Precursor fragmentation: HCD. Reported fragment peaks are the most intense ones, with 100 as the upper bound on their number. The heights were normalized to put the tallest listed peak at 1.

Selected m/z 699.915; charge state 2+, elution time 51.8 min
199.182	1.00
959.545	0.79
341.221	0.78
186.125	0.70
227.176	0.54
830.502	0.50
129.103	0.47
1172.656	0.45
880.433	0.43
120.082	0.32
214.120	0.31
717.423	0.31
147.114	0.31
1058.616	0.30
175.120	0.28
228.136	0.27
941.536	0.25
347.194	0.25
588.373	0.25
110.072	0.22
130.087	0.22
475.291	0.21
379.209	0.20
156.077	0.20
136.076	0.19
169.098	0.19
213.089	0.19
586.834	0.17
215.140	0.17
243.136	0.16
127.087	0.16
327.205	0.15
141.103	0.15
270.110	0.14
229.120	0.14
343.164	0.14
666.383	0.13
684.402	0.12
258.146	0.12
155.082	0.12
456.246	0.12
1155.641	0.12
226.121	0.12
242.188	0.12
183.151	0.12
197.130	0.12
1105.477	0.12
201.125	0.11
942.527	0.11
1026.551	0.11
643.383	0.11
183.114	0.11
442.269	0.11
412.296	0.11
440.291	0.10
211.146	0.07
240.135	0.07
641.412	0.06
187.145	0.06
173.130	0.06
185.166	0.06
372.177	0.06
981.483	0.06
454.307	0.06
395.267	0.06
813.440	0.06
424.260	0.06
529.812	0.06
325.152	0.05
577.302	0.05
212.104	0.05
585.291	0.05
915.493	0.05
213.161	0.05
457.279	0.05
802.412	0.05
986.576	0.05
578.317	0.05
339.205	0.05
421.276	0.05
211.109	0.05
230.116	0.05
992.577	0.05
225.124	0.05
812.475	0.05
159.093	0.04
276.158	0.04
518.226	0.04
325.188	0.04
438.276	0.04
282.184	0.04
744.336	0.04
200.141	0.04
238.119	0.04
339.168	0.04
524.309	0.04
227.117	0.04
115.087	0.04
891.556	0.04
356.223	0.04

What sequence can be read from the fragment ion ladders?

Precursor m/z 699.915 at 2+ works out to 1397.815 Da neutral mass.

y ions read from the C-terminal end; the starting point is water plus a proton (19.018):
y1 147.114: +128.096 = K
y2 276.158: +129.044 = E
y3 347.194: +71.036 = A
y4 475.291: +128.097 = K
y5 588.373: +113.082 = L/I
y6 717.423: +129.050 = E
y7 830.502: +113.079 = L/I
y8 959.545: +129.043 = E
y9 1058.616: +99.071 = V
y10 1172.656: +114.040 = N
Between the last y ion and the whole peptide (MH+): 226.17 = a gap consistent with L/I + L/I

b ions, from the N-terminus, starting at a proton (1.007):
b2 227.176: +226.169 = a gap consistent with L/I + L/I
b3 341.221: +114.045 = N
b4 440.291: +99.070 = V

From these steps alone: [226.169]NVELELKAEK. Any L could be I.

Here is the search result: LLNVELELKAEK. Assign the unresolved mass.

Gap 226.169 -> LL (226.168)
The whole peptide comes to 1397.813 Da, against 1397.815 measured.

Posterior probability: 99%
Identified fragments: a_2 at 199.182 | y_8 at 959.545 | b_3 at 341.221 | NV-CO internal at 186.125 | b_2 at 227.176 | y_7 at 830.502 | y_1-H2O at 129.103 | y_10 at 1172.656 | NV internal at 214.120 | y_6 at 717.423 | y_1 at 147.114 | y_9 at 1058.616 | LN internal at 228.136 | y_8-H2O at 941.536 | y_3 at 347.194 | y_5 at 588.373 | y_1-NH3 at 130.087 | y_4 at 475.291 | y_10(2+) at 586.834 | EL-CO internal at 215.140 | EL internal at 243.136 | LNV internal at 327.205 | VE internal at 229.120 | NVE internal at 343.164 | y_2-H2O at 258.146 | LNVE internal at 456.246 | y_10-NH3 at 1155.641 | LK internal at 242.188 | VE-CO internal at 201.125 | y_8-NH3 at 942.527 | y_11(2+) at 643.383 | ELKA internal at 442.269 | a_4 at 412.296 | b_4 at 440.291 | ELE internal at 372.177 | y_9(2+) at 529.812 | NVE-H2O internal at 325.152 | y_4-H2O at 457.279 | y_10-NH3(2+) at 578.317 | VE-H2O internal at 211.109 | EL-H2O internal at 225.124 | y_2 at 276.158 | KA internal at 200.141 | LEL internal at 356.223